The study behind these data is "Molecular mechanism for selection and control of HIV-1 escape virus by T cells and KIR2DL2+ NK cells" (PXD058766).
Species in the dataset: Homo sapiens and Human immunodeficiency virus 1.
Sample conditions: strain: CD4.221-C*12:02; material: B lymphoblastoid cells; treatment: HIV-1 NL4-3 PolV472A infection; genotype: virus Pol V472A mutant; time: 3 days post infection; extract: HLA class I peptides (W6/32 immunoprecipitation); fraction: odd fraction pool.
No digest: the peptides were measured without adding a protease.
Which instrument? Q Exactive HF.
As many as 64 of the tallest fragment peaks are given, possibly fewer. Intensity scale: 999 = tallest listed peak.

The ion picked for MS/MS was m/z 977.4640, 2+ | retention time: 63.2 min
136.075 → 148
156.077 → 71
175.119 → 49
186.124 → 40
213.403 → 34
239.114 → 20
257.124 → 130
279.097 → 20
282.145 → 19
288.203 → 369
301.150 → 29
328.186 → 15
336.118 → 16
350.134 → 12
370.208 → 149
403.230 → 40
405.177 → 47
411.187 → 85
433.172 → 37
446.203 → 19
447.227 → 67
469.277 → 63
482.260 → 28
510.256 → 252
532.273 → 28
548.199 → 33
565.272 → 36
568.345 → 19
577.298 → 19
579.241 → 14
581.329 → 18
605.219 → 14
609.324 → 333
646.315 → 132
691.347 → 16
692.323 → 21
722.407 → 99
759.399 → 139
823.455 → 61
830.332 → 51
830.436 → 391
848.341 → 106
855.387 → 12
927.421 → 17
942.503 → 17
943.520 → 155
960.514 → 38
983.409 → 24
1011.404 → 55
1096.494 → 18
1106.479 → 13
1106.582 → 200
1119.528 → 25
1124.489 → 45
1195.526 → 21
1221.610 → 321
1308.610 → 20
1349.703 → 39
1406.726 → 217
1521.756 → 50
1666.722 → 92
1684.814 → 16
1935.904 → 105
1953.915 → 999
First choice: [Gln->pyro-Glu]-QSAYDGKDYIALNEDLR, probability 99%
Mods: cyclisation to pyroglutamate on the N-terminus | Calculated monoisotopic mass: 1952.9116 Da | Precursor error: +1.0 ppm | Explained intensity: 69% | Bonds covered: 14 of 16 | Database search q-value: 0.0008 | Source protein: HLA class I histocompatibility antigen, C alpha chain (HLA-C, P10321) | Position in protein: 139-155 | Organism: Homo sapiens
Assigned peaks: 175.119 = y1 | 288.203 = y2 | 403.230 = y3 | 532.273 = y4 | 646.315 = y5 | 759.399 = y6 | 830.436 = y7 | 943.520 = y8 | 1106.582 = y9 | 1221.610 = y10 | 1349.703 = y11 | 1406.726 = y12 | 1521.756 = y13 | 1684.814 = y14 | 433.172 = b4 | 548.199 = b5 | 605.219 = b6 | 848.341 = b8 | 1011.404 = b9 | 1124.489 = b10 | 1195.526 = b11 | 1308.610 = b12 | 1666.722 = b15 | 830.332 = b8-H2O | 1106.479 = b10-H2O | 405.177 = a4 | 983.409 = a9 | 1096.494 = a10 | 1953.915 = precursor | 186.124 = int. GK | 279.097 = int. YD | 301.150 = int. DGK | 336.118 = int. YDG | 350.134 = int. AYD | 136.075 = imm. Y